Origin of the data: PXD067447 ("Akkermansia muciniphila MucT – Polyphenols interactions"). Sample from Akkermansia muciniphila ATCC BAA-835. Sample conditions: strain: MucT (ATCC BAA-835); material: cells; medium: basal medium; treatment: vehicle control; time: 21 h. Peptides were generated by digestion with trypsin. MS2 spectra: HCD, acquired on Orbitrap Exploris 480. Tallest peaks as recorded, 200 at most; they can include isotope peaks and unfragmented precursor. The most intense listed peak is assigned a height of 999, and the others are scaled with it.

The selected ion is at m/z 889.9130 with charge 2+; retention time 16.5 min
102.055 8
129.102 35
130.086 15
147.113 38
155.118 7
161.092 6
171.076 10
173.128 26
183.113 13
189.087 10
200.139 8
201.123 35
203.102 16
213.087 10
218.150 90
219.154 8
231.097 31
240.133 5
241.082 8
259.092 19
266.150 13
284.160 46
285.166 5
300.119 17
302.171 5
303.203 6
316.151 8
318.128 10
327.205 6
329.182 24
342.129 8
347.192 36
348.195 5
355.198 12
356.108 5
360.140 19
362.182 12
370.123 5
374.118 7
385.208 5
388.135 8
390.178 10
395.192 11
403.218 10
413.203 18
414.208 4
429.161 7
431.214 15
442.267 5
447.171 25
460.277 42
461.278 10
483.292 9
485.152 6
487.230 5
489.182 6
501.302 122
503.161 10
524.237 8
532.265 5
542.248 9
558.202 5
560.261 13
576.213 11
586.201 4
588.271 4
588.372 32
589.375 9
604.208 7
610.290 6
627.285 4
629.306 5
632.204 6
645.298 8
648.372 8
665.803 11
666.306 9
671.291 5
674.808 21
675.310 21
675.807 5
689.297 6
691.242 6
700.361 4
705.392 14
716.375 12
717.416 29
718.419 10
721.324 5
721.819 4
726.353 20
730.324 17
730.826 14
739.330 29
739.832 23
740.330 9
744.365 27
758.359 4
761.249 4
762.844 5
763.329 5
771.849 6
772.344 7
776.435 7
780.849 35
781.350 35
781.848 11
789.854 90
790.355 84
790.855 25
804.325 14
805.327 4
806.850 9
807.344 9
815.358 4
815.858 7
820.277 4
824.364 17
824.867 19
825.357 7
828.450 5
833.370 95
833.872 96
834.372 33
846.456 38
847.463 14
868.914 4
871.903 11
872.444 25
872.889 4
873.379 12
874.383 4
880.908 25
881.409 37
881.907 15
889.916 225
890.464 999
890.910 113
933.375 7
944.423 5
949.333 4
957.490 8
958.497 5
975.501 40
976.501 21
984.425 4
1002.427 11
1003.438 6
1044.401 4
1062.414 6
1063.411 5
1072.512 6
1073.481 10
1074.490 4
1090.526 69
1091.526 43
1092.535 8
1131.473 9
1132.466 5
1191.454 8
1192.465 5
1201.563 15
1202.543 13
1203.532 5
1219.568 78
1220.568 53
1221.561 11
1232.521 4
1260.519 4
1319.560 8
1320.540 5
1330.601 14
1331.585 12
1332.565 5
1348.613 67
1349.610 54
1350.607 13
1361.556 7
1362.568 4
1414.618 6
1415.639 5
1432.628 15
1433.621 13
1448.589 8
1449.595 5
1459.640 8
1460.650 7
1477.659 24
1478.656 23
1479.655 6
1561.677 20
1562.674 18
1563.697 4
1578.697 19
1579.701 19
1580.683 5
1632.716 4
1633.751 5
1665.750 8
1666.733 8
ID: ISTEEEDEEEKLEAK [near certain]
Modifications: none | Formula: C73H119N17O34 | Backbone bonds with an ion: 14 of 14 | Source protein: RNA polymerase sigma factor SigA (sigA, B2UM02) | Residues: 222-236 | Species: Akkermansia muciniphila
Ion assignments:
147.113,y1
218.150,y2
347.192,y3
460.277,y4
588.372,y5
717.416,y6
846.456,y7
975.501,y8
1090.526,y9
1219.568,y10
610.290,y10(2+)
1348.613,y11
674.808,y11(2+)
1477.659,y12
739.330,y12(2+)
1578.697,y13
789.854,y13(2+)
833.370,y14(2+)
201.123,b2
302.171,b3
431.214,b4
560.261,b5
689.297,b6
804.325,b7
933.375,b8
1062.414,b9
1191.454,b10
1319.560,b11
1432.628,b12
1561.677,b13
1632.716,b14
129.102,y1-18
130.086,y1-17
200.139,y2-18
329.182,y3-18
442.267,y4-18
828.450,y7-18
957.490,y8-18
1072.512,y9-18
1201.563,y10-18
1202.543,y10-17
1330.601,y11-18
1331.585,y11-17
665.803,y11-18(2+)
1459.640,y12-18
730.324,y12-18(2+)
780.849,y13-18(2+)
824.364,y14-18(2+)
183.113,b2-18
284.160,b3-18
413.203,b4-18
542.248,b5-18
671.291,b6-18
1044.401,b9-18
1414.618,b12-18
173.128,a2
403.218,a4
532.265,a5
880.908,p-18(2+)
889.916,p(2+)
161.092,internal ST-28
171.076,internal ST-18
189.087,internal ST
203.102,internal TE-28
213.087,internal TE-18
231.097,internal TE
241.082,internal EE-18
259.092,internal EE
300.119,internal STE-18
318.128,internal STE
342.129,internal TEE-18
356.108,internal EED-18
360.140,internal TEE
370.123,internal EEE-18
374.118,internal EED
388.135,internal EEE
447.171,internal STEE
489.182,internal TEEE
503.161,internal EEED
102.055,Imm-E
219.154,y2+i
285.166,b3-18+i
348.195,y3+i
414.208,b4-18+i
461.278,y4+i
589.375,y5+i
666.306,y11-18(2+)+i
675.310,y11(2+)+i
675.807,y11(2+)+2i
718.419,y6+i
730.826,y12-18(2+)+i
739.832,y12(2+)+i
740.330,y12(2+)+2i
781.350,y13-18(2+)+i
781.848,y13-18(2+)+2i
790.355,y13(2+)+i
790.855,y13(2+)+2i
805.327,b7+i
824.867,y14-18(2+)+i
833.872,y14(2+)+i
834.372,y14(2+)+2i
847.463,y7+i
881.409,p-18(2+)+i
881.907,p-18(2+)+2i
958.497,y8-18+i
976.501,y8+i
1063.411,b9+i
1091.526,y9+i
1092.535,y9+2i
1192.465,b10+i
1220.568,y10+i
1221.561,y10+2i
1349.610,y11+i
1350.607,y11+2i
1433.621,b12+i
1460.650,y12-18+i
1478.656,y12+i
1479.655,y12+2i
1562.674,b13+i
1579.701,y13+i